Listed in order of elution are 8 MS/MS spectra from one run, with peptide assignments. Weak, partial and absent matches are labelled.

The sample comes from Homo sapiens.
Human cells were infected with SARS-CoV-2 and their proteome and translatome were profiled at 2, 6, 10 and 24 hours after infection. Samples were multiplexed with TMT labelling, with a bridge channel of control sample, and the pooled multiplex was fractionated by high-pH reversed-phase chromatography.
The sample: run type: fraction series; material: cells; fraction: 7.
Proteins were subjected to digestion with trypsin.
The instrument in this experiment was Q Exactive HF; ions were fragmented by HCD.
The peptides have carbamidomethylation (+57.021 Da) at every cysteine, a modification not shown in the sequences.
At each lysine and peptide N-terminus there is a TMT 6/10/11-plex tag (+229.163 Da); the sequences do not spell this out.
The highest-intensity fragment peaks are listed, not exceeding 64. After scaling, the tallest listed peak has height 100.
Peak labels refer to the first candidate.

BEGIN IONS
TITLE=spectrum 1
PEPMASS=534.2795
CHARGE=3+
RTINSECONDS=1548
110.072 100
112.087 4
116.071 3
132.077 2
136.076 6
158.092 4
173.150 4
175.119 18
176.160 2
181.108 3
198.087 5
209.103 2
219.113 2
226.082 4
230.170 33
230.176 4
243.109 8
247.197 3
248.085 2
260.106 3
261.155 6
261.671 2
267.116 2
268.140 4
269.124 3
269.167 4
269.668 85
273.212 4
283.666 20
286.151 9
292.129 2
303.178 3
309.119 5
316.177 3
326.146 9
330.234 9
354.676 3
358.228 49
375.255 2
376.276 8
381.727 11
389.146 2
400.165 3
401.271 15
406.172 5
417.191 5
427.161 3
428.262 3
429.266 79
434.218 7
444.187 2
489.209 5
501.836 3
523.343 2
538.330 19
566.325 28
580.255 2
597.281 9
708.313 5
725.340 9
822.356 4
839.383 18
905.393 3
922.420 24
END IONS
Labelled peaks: immonium H 110.072, immonium R-NH3 112.087, immonium Y 136.076, y(1)-NH3 158.092, y(1) 175.119, int AH-CO 181.108, int T[Dehydrated]N 198.087, int AH 209.103, cleaved tag 230.170, int NQ 243.109, int MQ 260.106, b(3)^2+ 283.666, y(2)-NH3 286.151, int QY 292.129, y(2) 303.178, int T[Dehydrated]NQ 326.146, a(1) 330.234, b(1) 358.228, b(5)^2+ 381.727, a(2) 401.271, int NQY 406.172, y(3)-NH3 417.191, b(2) 429.266, y(3) 434.218, int T[Dehydrated]NQY 489.209, a(3) 538.330, b(3) 566.325, y(4)-NH3 580.255, y(4) 597.281, y(5)-NH3 708.313, y(5) 725.340, y(6)-NH3 822.356, y(6) 839.383, y(7)-NH3 905.393, y(7) 922.420
Putative peptide: QAHLT[Dehydrated]NQYMQR
Estimated probability: 90%
Molecular formula: C66[13C]4H110N21[15N]O19S
Precursor error: +1.5 ppm
Backbone bonds with an ion: 10 of 10

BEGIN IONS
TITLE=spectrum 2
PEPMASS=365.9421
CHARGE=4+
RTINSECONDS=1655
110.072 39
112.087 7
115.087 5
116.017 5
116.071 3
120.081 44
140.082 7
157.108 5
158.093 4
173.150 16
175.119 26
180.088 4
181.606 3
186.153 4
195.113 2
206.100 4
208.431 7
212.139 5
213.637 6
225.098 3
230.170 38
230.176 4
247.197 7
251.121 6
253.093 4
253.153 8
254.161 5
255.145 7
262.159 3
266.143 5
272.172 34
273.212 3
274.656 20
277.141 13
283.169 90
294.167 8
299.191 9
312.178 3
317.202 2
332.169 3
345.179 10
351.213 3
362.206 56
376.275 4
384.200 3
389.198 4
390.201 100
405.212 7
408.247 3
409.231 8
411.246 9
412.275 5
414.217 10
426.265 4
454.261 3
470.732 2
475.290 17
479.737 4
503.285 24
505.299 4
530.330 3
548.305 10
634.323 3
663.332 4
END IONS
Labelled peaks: immonium H 110.072, immonium R-NH3 112.087, immonium F 120.081, y(1)-H2O 157.108, y(1)-NH3 158.093, y(1) 175.119, int DH-CO 225.098, cleaved tag 230.170, int DH 253.093, y(2)-H2O 254.161, y(2)-NH3 255.145, y(2) 272.172, y(4)-NH3^2+ 274.656, y(4)^2+ 283.169, int HR 294.167, y(5)-NH3^2+ 332.169, a(1) 362.206, b(1) 390.201, y(6)-H2O^2+ 405.212, y(3)-NH3 411.246, y(6)^2+ 414.217, y(7)-H2O^2+ 470.732, a(2) 475.290, y(7)^2+ 479.737, b(2) 503.285, y(4)-NH3 548.305, b(3) 634.323, y(5)-NH3 663.332
Putative peptide: CLMFDHRPR
Estimated probability: 99%
Molecular formula: C60[13C]4H102N19[15N]O15S2
Precursor error: +0.9 ppm
Backbone bonds with an ion: 6 of 8

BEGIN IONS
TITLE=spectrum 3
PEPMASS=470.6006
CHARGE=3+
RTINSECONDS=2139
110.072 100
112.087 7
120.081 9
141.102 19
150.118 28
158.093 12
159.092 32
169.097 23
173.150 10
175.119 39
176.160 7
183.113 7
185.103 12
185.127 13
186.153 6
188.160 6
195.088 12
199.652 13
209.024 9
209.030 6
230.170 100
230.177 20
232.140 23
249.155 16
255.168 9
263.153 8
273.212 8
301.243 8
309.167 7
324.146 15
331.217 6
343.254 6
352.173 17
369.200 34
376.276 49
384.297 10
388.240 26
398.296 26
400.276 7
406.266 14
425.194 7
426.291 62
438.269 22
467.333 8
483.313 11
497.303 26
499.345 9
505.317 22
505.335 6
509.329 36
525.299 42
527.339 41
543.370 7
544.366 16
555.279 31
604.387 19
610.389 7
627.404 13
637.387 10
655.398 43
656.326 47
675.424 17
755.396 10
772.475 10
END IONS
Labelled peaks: immonium H 110.072, immonium R-NH3 112.087, y(1)-NH3 158.093, immonium W 159.092, y(1) 175.119, y(3)^2+ 185.103, int HG 195.088, cleaved tag 230.170, y(2) 232.140, int WH 324.146, y(3)-NH3 352.173, y(3) 369.200, a(2) 398.296, int TWH 425.194, b(2) 426.291, a(3) 499.345, b(3)-H2O 509.329, b(3) 527.339, y(4) 555.279, a(4) 627.404, b(4)-H2O 637.387, b(4) 655.398, y(5) 656.326, y(6) 755.396
Putative peptide: PVTQVTWHGR
Estimated probability: 99%
Molecular formula: C61[13C]4H101N18[15N]O16
Precursor error: +1.5 ppm
Backbone bonds with an ion: 8 of 9

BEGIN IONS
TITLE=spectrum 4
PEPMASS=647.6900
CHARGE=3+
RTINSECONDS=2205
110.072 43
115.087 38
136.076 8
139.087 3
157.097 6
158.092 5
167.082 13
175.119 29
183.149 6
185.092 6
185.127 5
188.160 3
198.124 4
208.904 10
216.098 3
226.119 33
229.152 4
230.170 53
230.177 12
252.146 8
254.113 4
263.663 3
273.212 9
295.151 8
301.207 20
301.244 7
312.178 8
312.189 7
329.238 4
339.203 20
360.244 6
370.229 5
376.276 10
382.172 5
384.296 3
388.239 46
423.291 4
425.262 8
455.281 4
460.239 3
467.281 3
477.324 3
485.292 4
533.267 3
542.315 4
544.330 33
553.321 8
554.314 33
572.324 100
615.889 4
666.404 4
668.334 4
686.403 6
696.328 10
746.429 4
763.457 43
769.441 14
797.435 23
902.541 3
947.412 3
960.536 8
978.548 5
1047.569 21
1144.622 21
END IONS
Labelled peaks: immonium H 110.072, int PS[Dehydrated]-CO 139.087, int SP-CO 157.097, y(1)-NH3 158.092, int PS[Dehydrated] 167.082, y(1) 175.119, int SP 185.092, int PQ-CO 198.124, int SQ 216.098, int PQ 226.119, cleaved tag 230.170, int PS[Dehydrated]S 254.113, a(1) 273.212, y(2)-NH3 295.151, b(1) 301.207, y(2) 312.178, int QPL 339.203, a(2) 360.244, b(2)-H2O 370.229, int QPS[Dehydrated]S 382.172, b(2) 388.239, y(3) 425.262, b(3)-H2O 467.281, b(3) 485.292, a(4) 544.330, y(4) 553.321, b(4)-H2O 554.314, b(4) 572.324, y(5) 666.404, y(6)-NH3 746.429, y(6) 763.457, a(6) 769.441, b(6) 797.435, y(8)-H2O 960.536, y(8) 978.548, y(9) 1047.569, y(10) 1144.622
Putative peptide: ASPSPQPS[Dehydrated]SQPLQIHR
Estimated probability: 65%
Alternative assignments: ASPSPQPSS[Dehydrated]QPLQIHR [20%]
The doubt is over which residue is modified.

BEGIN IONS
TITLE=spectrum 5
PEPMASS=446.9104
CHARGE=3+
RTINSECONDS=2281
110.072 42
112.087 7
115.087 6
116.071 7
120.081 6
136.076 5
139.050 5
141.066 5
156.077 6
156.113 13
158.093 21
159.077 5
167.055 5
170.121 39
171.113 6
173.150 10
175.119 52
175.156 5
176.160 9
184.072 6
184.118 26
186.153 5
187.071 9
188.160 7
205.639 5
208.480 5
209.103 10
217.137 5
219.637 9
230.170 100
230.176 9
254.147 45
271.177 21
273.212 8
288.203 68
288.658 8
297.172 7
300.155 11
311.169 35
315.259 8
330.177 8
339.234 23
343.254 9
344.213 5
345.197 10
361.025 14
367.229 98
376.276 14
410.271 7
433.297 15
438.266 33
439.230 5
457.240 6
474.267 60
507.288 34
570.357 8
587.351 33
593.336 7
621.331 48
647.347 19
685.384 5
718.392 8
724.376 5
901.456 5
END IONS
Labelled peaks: immonium H 110.072, immonium R-NH3 112.087, int AS[Dehydrated] 141.066, int S[Dehydrated]N-CO 156.077, y(1)-NH3 158.093, int GE-CO 159.077, int LG 171.113, y(1) 175.119, int S[Dehydrated]N 184.072, b(1)^2+ 184.118, int GE 187.071, b(2)^2+ 219.637, cleaved tag 230.170, b(3)^2+ 254.147, y(2)-NH3 271.177, y(2) 288.203, int LGE 300.155, b(4)^2+ 311.169, a(1) 339.234, b(1) 367.229, a(2) 410.271, b(2) 438.266, y(4)-NH3 457.240, y(4) 474.267, b(3) 507.288, y(5) 587.351, a(4) 593.336, b(4) 621.331, y(6) 718.392, y(8) 901.456
Putative peptide: HAS[Dehydrated]NMLGELR
Estimated probability: 90%
Molecular formula: C54[13C]4H96N17[15N]O16S
Precursor error: +1.3 ppm
Backbone bonds with an ion: 8 of 9

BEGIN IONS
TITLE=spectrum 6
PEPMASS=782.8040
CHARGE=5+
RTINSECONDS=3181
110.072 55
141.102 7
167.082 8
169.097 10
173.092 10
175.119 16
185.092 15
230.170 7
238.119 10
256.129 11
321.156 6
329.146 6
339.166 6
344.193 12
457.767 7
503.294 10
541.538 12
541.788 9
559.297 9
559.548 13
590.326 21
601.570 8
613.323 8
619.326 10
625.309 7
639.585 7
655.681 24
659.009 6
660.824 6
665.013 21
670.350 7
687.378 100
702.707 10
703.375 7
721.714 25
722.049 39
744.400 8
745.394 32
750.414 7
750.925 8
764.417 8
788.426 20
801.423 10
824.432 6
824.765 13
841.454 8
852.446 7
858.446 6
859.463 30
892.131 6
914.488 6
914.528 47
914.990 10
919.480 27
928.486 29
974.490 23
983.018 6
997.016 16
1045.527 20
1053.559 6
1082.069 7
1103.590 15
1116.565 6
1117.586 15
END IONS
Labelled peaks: immonium H 110.072, int PA-CO 141.102, int PS-H2O 167.082, int PA 169.097, int TA 173.092, y(1) 175.119, int PS 185.092, cleaved tag 230.170, int PAS-H2O 238.119, int PAS 256.129, int PGSS 329.146, y(7)^2+ 344.193, b(6)^2+ 457.767, y(5) 503.294, y(6) 590.326, b(16)^3+ 619.326, b(17)^3+ 665.013, y(7)-NH3 670.350, y(7) 687.378, b(18)^3+ 702.707, b(19)^3+ 721.714, b(19)^3+ isotope 722.049, b(20)^3+ 745.394, b(12)^2+ 764.417, y(8) 788.426, b(22)^3+ 801.423, b(14)^2+ 841.454, y(9) 859.463, b(6) 914.528, b(16)-H2O^2+ 919.480, b(16)^2+ 928.486, y(10) 974.490, b(17)^2+ 997.016, y(11) 1045.527, b(18)^2+ 1053.559, b(19)^2+ 1082.069, y(12) 1116.565, b(20)^2+ 1117.586
Putative peptide: RNVLSDSRPAMAPGSSHLGAPASTTTAADATPSGSLAR picked at isotope +2
Estimated probability: 90%
Molecular formula: C159[13C]4H272N51[15N]O57S
Backbone bonds with an ion: 18 of 37

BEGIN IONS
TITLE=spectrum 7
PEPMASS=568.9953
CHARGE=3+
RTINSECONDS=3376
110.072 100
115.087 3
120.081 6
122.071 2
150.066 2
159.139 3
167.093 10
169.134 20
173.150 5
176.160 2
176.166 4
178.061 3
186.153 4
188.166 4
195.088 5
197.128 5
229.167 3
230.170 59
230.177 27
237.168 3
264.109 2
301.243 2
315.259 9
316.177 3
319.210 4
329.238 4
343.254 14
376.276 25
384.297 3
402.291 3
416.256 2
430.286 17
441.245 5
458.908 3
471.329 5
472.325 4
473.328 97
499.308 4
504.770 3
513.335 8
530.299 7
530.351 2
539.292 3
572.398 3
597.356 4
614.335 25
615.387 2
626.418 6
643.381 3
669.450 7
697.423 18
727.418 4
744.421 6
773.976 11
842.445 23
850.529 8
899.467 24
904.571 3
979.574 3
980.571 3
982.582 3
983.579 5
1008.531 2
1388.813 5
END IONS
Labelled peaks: immonium H 110.072, int GH-CO 167.093, int PV-CO 169.134, int GH 195.088, int PV 197.128, cleaved tag 230.170, y(2)^2+ 237.168, a(1) 315.259, b(1) 343.254, y(1) 376.276, a(2) 402.291, b(2) 430.286, y(2) 473.328, b(3) 499.308, y(3) 572.398, b(4) 614.335, y(4) 669.450, b(5) 727.418, b(6) 842.445, b(7) 899.467
Putative peptide: ISS[Dehydrated]DLDGHPVPK
Estimated probability: 80%
Alternative assignments: ISSD[Dehydrated]LDGHPVPK [10%]
The doubt is over which residue is modified.

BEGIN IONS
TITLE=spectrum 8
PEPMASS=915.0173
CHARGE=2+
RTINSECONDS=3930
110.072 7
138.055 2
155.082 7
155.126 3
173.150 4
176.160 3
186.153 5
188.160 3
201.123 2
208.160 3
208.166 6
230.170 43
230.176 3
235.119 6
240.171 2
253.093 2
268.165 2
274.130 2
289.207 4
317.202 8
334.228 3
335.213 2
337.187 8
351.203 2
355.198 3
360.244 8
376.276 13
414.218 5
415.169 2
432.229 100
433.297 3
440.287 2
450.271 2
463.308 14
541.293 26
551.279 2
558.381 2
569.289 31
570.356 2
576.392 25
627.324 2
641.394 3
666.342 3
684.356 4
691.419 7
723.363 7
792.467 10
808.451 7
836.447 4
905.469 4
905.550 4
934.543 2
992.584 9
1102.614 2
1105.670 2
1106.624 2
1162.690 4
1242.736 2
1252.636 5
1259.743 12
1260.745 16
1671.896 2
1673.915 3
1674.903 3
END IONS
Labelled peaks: immonium H 110.072, int PG 155.082, int IS 201.123, cleaved tag 230.170, int HP 235.119, int DH 253.093, int PGI 268.165, a(1) 289.207, b(1) 317.202, int PGIS 355.198, y(1) 376.276, b(2)-H2O 414.218, b(2) 432.229, y(2) 463.308, a(3) 541.293, b(3)-H2O 551.279, y(3)-H2O 558.381, b(3) 569.289, y(3) 576.392, b(4) 666.342, y(4) 691.419, b(5) 723.363, y(5) 792.467, a(6) 808.451, b(6) 836.447, b(7)-H2O 905.469, y(6) 905.550, y(7) 992.584, y(8) 1105.670, y(9) 1162.690, b(10) 1252.636, y(10) 1259.743, y(10) isotope 1260.745
Putative peptide: SDHPGISITDLSK picked at isotope +1
Estimated probability: 99%
Molecular formula: C74[13C]8H136N18[15N]2O26
Backbone bonds with an ion: 12 of 12